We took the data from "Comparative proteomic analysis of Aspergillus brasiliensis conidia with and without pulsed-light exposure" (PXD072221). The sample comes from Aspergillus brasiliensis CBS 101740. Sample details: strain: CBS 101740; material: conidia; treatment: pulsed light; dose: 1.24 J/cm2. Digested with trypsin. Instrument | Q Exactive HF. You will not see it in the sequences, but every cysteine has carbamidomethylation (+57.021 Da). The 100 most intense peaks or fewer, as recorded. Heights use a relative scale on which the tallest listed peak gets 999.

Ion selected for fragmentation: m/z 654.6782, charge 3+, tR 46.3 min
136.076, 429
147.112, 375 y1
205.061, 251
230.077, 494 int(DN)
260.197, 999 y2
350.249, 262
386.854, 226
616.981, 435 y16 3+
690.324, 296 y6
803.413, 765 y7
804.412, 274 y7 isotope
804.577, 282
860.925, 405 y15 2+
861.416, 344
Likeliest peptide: IKDNLQGDFKLDAEDLK, 90%
Elemental formula: C86H140N22O30
Calculated monoisotopic mass: 1961.0106 Da
Precursor mass error: +1.1 ppm
Matched intensity: 69%
Protein match: D-xylose reductase [NAD(P)H] (ASPBRDRAFT_174976, A0A1L9UR43)
Position in protein: 264-280
Taxon: Aspergillus brasiliensis